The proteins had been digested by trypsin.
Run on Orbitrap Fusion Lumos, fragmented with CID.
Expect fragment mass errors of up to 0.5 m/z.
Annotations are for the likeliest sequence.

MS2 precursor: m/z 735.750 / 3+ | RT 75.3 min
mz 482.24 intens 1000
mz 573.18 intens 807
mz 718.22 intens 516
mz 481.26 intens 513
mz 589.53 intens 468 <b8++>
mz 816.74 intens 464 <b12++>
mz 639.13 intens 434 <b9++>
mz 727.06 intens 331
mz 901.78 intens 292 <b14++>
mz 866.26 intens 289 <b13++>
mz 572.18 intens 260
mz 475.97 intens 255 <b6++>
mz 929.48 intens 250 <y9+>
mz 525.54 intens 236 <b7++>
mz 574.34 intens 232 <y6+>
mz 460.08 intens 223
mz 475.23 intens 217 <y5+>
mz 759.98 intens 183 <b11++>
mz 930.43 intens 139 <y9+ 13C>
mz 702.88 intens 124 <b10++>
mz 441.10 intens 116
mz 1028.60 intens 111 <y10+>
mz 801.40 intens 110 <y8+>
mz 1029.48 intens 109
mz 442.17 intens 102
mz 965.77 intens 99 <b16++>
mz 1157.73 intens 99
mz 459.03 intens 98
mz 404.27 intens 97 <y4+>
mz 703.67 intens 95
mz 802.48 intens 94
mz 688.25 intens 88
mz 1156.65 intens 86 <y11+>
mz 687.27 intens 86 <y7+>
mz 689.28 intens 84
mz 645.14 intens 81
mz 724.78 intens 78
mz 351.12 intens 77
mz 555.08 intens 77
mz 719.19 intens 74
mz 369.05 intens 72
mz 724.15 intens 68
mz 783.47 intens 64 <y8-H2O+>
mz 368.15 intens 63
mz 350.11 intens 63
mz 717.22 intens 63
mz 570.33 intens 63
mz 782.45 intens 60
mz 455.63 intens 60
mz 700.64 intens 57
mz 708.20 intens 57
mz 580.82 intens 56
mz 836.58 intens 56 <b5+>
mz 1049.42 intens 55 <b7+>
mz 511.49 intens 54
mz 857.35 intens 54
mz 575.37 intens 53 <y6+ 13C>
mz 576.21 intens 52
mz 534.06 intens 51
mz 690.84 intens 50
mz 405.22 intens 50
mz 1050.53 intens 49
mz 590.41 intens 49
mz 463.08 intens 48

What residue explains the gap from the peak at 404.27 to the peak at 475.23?
It works out to 70.96, which fits alanine (A) (residue mass 71.04).

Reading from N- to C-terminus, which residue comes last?
Arginine, R.

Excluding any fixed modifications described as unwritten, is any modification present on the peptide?
Yes, the peptide has a TMT 6/10/11-plex tag on the N-terminus.

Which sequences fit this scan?
#1 [TMT6plex]-LHDQLNVQVQNLVAGATR, probability 99%

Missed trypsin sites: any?
No, none.